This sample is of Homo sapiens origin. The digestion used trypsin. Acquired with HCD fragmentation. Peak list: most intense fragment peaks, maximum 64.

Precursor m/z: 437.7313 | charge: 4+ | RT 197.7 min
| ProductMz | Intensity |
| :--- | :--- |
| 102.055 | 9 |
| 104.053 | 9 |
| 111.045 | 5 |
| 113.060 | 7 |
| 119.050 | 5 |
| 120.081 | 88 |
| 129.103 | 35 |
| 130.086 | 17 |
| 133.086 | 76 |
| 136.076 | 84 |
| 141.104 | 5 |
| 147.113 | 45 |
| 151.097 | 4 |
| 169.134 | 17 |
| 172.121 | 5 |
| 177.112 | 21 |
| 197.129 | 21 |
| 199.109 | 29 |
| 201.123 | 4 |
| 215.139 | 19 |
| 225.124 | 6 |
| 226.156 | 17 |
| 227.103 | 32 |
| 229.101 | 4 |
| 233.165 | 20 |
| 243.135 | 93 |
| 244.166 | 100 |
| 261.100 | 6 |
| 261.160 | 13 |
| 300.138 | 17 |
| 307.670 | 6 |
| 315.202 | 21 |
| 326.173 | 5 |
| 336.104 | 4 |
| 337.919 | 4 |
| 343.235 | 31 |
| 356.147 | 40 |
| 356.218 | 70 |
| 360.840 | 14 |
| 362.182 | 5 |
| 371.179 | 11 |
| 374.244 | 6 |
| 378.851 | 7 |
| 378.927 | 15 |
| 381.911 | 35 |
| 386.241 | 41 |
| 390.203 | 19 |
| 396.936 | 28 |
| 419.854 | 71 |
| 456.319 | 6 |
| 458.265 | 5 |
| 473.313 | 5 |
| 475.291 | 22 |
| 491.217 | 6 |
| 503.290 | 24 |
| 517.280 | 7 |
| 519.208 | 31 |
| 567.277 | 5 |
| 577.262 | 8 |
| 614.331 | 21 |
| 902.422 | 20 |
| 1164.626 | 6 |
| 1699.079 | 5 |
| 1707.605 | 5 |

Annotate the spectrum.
{"244.166": "y2", "243.135": "b2", "120.081": "imm. F", "136.076": "imm. Y", "356.218": "b3", "147.113": "y1", "386.241": "y4", "356.147": "PEE internal", "129.103": "y1-H2O", "227.103": "PE internal", "519.208": "PEEY internal", "199.109": "PE-CO internal", "503.290": "b4", "475.291": "a4", "315.202": "y3", "614.331": "y6", "233.165": "LF-CO internal", "215.139": "a2", "390.203": "ELF internal", "226.156": "y2-H2O", "130.086": "y1-NH3", "300.138": "PMA internal", "261.160": "LF internal", "102.055": "imm. E", "104.053": "imm. M", "517.280": "y5", "307.670": "y6^2", "374.244": "LFL internal", "225.124": "b2-H2O", "229.101": "PM internal"}

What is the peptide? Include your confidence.
LELFLPEEYPMAAPK
Confidence: very high, 99%

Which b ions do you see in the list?
b2, b3 and b4.

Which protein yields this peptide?
Ubiquitin-conjugating enzyme E2 N (UBE2N, P61088), residues 54 to 68.

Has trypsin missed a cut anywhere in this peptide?
Missed sites: 0.

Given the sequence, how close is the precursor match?
Calculated m/z 437.7298 implies an error of +3.3 ppm.